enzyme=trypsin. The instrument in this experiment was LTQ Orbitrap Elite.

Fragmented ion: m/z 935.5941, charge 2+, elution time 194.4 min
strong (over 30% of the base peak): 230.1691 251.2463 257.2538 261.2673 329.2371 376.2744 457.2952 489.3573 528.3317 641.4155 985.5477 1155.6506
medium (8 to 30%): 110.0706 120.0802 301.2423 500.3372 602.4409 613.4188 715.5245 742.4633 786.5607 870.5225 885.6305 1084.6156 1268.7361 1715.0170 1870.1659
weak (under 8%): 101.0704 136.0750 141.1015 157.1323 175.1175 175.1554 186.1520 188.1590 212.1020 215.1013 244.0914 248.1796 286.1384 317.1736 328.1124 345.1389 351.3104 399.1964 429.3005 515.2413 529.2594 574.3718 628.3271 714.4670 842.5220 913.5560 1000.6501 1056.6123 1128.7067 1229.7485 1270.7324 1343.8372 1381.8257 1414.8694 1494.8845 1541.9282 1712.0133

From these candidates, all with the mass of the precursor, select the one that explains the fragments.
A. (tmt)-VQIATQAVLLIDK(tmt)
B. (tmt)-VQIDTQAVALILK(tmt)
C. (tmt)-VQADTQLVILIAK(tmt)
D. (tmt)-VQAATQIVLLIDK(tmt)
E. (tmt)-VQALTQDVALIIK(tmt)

Which one? E, (tmt)-VQALTQDVALIIK(tmt). b and y ions with a match: 11 for A, 15 for B, 10 for C, 6 for D and 20 for E.

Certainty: 99%
Explained peaks: 376.2744 (y1) | 489.3573 (y2) | 602.4409 (y3) | 715.5245 (y4) | 786.5607 (y5) | 885.6305 (y6) | 1000.6501 (y7) | 1128.7067 (y8) | 1541.9282 (y12) | 329.2371 (b1) | 457.2952 (b2) | 528.3317 (b3) | 641.4155 (b4) | 742.4633 (b5) | 870.5225 (b6) | 985.5477 (b7) | 1084.6156 (b8) | 1155.6506 (b9) | 1268.7361 (b10) | 1381.8257 (b11) | 301.2423 (a1) | 429.3005 (a2) | 500.3372 (a3) | 613.4188 (a4) | 714.4670 (a5) | 842.5220 (a6) | 1870.1659 (precursor) | 215.1013 (internal DV) | 244.0914 (internal QD) | 286.1384 (internal DVA) | 345.1389 (internal TQD) | 101.0704 (imm Q) | 230.1691 (intact tag)